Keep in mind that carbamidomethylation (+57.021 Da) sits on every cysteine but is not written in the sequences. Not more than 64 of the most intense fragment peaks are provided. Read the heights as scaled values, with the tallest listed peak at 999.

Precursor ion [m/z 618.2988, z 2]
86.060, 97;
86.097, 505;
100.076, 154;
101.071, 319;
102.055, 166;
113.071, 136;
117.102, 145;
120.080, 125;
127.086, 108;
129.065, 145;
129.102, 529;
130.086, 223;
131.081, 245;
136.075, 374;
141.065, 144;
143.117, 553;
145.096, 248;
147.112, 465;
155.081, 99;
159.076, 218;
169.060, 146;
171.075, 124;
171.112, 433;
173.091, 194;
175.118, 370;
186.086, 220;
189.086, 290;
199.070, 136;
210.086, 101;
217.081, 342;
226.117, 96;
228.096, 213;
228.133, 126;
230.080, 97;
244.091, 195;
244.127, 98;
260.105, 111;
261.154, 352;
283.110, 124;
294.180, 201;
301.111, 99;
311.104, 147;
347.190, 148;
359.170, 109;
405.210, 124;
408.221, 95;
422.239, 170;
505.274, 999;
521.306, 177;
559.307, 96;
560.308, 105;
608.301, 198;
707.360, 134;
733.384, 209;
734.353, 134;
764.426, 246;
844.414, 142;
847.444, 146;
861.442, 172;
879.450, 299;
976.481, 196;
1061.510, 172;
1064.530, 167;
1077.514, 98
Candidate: GTSEQDLPFNK
Chance of being right: 99%
Error: +0.1 ppm
Cleavages seen: 7 of 10
From protein: Tyrosine-protein kinase (CSK, A0A671WV05)
Residues: 29-39
Organism: Sparus aurata
Neutral mass: 1234.583 Da
Residues the ladder does not order: G1-T2, S3-E4, D6-L7
Peak labels:
* 86.097 = L/I immonium
* 101.071 = Q immonium
* 102.055 = E immonium
* 120.080 = F immonium
* 129.102 = y1-18
* 130.086 = y1-17
* 131.081 = a2
* 141.065 = b2-18
* 147.112 = y1
* 159.076 = b2
* 228.096 = b3-18
* 244.127 = y2-17
* 261.154 = y2
* 359.170 = int PFN
* 408.221 = y3
* 505.274 = y4
* 733.384 = y6
* 844.414 = y7-17
* 861.442 = y7
* 1077.514 = y9

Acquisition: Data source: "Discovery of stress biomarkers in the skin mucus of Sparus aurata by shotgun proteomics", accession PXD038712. Organism of origin: Sparus aurata. Recorded for this sample: material: skin mucus; treatment: hypoxia. Proteins were digested with trypsin. Acquisition instrument: Q Exactive.